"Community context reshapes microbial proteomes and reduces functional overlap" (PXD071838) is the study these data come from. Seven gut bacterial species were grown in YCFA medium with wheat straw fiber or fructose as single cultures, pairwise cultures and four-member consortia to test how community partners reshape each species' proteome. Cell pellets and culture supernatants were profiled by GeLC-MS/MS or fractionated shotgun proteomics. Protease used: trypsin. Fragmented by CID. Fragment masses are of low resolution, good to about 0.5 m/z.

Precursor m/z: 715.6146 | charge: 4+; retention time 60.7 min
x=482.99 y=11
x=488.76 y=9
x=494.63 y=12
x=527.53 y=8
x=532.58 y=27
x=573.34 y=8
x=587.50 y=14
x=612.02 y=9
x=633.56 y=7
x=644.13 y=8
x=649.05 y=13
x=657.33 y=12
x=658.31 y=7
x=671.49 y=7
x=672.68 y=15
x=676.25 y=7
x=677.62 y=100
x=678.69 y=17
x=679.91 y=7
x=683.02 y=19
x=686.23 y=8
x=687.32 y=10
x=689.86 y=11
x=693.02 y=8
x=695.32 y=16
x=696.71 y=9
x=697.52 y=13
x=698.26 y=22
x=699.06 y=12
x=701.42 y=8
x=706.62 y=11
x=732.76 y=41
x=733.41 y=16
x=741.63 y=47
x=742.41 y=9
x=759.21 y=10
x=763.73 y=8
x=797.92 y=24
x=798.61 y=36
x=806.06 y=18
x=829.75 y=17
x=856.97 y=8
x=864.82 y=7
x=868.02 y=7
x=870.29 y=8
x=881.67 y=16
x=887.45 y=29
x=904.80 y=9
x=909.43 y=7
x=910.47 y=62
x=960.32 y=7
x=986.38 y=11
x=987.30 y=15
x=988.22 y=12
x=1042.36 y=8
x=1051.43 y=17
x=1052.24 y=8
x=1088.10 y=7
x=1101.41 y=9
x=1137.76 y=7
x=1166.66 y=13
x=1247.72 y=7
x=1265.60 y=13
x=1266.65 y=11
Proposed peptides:
#1 SLDEGASVEYDVIQGEKGPQAVNVNKL (almost certain, 99%)
Mods: none
Molecular formula: C123H199N33O45
Calculated monoisotopic mass: 2858.4298 Da
Mass error: -0.2 ppm
Matched intensity: 48%
Cleavages seen: 11 of 26
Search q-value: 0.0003
Organism: Butyrivibrio fibrisolvens
Observed mass: 2858.429 Da
Order not fixed by the main ion series: S1-L2, D3-E4, G5-A6, S7-V8, E9-D11, E16-V22, N23-K26
Matched peaks: 677.62 -> y13^2 | 910.47 -> b26^3 | 741.63 -> y14^2 | 732.76 -> y14-H2O^2 | 887.45 -> y25^3 | 532.58 -> y15^3 | 797.92 -> y15^2 | 806.06 -> y23^3 | 1051.43 -> y19^2 or b10 | 587.50 -> y5 | 1265.60 -> b12 | 649.05 -> y12^2 | 1166.66 -> b11 | 1266.65 -> b12 isotope | 689.86 -> b13^2 | 701.42 -> y19^3 | 573.34 -> b6 | 1247.72 -> b12-H2O